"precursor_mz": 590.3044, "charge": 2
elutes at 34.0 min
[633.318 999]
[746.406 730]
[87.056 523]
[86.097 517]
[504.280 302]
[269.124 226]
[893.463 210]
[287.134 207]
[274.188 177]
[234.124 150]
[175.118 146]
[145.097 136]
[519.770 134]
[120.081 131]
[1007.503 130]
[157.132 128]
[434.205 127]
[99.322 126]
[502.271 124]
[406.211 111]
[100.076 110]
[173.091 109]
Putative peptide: ATNFIETEVR - 99%
Modifications: none
Formula: C51H82N14O18
Calculated monoisotopic mass: 1178.5932 Da
Matched intensity: 84%
Backbone bonds with an ion: 7 of 9
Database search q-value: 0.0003
Species: Saccharomyces cerevisiae
Precursor neutral mass: 1178.594 Da
Residues whose order the peaks leave open: A1-T2, T7-E8
Interpreted peaks: 86.097 -> imm L/I | 87.056 -> imm N | 120.081 -> imm F | 145.097 -> a2 | 173.091 -> b2 | 175.118 -> y1 | 269.124 -> b3-H2O | 274.188 -> y2 | 287.134 -> b3 | 434.205 -> b4 | 504.280 -> y4 | 633.318 -> y5 | 746.406 -> y6 | 893.463 -> y7 | 1007.503 -> y8

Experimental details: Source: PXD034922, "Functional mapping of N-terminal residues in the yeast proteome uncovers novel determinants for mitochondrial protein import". The sample derives from Saccharomyces cerevisiae. Proteins were digested with trypsin. The mass spectrometer used was Q Exactive, with HCD as the fragmentation method.